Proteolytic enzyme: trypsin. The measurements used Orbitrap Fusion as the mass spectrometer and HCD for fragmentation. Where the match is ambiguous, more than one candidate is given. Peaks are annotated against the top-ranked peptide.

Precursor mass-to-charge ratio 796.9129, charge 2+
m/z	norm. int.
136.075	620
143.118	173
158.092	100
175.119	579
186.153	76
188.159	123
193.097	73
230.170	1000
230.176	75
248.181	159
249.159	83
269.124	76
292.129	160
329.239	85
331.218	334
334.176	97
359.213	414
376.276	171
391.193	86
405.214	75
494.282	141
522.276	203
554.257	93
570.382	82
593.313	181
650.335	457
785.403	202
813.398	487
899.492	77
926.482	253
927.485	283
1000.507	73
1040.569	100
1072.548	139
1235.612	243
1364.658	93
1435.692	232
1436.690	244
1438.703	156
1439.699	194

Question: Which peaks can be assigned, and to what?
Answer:
  136.075 imm Y
  158.092 y1-NH3
  175.119 y1
  230.170 tag ion
  292.129 int YAG
  331.218 a1
  334.176 y5++
  359.213 b1
  391.193 y3
  405.214 int AGYL
  494.282 a2
  522.276 b2
  554.257 y4
  593.313 b3
  650.335 b4
  785.403 a5
  813.398 b5
  926.482 b6
  927.485 b6 13C
  1000.507 y8

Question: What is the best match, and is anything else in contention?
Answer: (tmt)-EYAGYLLYSER, 99%